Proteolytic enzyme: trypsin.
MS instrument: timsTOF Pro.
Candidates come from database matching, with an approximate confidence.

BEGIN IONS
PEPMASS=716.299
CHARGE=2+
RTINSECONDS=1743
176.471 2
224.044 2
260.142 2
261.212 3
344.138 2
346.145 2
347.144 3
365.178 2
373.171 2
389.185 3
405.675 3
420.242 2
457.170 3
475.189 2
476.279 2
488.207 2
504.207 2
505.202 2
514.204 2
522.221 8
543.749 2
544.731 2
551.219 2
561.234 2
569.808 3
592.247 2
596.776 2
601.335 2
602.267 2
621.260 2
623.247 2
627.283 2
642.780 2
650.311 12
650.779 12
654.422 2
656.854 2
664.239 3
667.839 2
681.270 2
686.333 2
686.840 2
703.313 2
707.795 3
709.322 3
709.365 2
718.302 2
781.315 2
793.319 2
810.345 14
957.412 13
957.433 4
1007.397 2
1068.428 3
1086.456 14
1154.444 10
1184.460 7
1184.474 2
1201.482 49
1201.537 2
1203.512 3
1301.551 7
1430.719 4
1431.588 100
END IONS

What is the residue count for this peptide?
Number of residues: 11.

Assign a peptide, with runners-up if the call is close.
MVDEFC[Carbamidomethyl]KDEMK [0.99]

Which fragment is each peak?
y2-18 at 260.142 | b3 at 346.145 | int(KDE) at 373.171 | y3-18 at 389.185 | y6^2 at 405.675 | b4-18 at 457.170 | b4 at 475.189 | y4-18 at 504.207 | y4 at 522.221 | y5 at 650.311 | y10^2 at 650.779 | y6-17 at 793.319 | y6 at 810.345 | y7 at 957.412 | b8-18 at 1007.397 | y8 at 1086.456 | b9 at 1154.444 | y9-17 at 1184.460 | y9 at 1201.482 | precursor at 1431.588